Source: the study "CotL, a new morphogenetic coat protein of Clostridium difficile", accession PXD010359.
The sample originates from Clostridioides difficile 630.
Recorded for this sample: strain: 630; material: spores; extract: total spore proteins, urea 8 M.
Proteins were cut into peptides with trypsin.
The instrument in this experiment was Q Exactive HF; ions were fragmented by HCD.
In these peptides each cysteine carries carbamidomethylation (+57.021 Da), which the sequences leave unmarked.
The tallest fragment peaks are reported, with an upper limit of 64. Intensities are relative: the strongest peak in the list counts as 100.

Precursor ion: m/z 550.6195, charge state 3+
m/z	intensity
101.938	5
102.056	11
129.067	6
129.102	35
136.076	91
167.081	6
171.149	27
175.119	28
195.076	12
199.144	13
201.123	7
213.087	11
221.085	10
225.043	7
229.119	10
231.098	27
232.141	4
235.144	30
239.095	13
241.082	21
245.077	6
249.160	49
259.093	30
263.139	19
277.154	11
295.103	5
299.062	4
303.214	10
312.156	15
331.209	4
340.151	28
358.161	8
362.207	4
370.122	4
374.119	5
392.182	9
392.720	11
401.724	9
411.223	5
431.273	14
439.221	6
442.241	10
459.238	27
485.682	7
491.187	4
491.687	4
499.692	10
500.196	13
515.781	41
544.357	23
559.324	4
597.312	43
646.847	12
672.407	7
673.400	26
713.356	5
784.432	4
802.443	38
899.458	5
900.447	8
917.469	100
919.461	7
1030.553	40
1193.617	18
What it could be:
1. EEVVYLDEELQKR, high, 99%
PTMs: none | Chemical formula: C72H116N18O26 | Mass error: +3.5 ppm | Protein match: D-alanine--D-alanine ligase (ddl, Q18BS9)
Fragment ions:
101.938	5	unassigned
102.056	11	a(1)
129.067	6	unassigned
129.102	35	unassigned
136.076	91	imm(Y)
167.081	6	unassigned
171.149	27	VV-CO internal
175.119	28	y(1)
195.076	12	unassigned
199.144	13	VV internal
201.123	7	EV-CO internal
213.087	11	unassigned
221.085	10	unassigned
225.043	7	unassigned
229.119	10	EV internal
231.098	27	a(2)
232.141	4	unassigned
235.144	30	VY-CO internal
239.095	13	unassigned
241.082	21	b(2)-H2O
245.077	6	DE internal
249.160	49	YL-CO internal
259.093	30	b(2)
263.139	19	VY internal
277.154	11	YL internal
295.103	5	unassigned
299.062	4	unassigned
303.214	10	y(2)
312.156	15	unassigned
331.209	4	unassigned
340.151	28	b(3)-H2O
358.161	8	b(3)
362.207	4	VVY internal
370.122	4	unassigned
374.119	5	DEE internal
392.182	9	YLD internal
392.720	11	y(6)-H2O++
401.724	9	y(6)++
411.223	5	unassigned
431.273	14	y(3)
439.221	6	b(4)-H2O
442.241	10	unassigned
459.238	27	y(7)++
485.682	7	unassigned
491.187	4	unassigned
491.687	4	unassigned
499.692	10	unassigned
500.196	13	unassigned
515.781	41	y(8)++
544.357	23	y(4)
559.324	4	unassigned
597.312	43	y(9)++
646.847	12	y(10)++
672.407	7	unassigned
673.400	26	y(5)
713.356	5	unassigned
784.432	4	y(6)-H2O
802.443	38	y(6)
899.458	5	y(7)-H2O
900.447	8	y(7)-NH3
917.469	100	y(7)
919.461	7	unassigned
1030.553	40	y(8)
1193.617	18	y(9)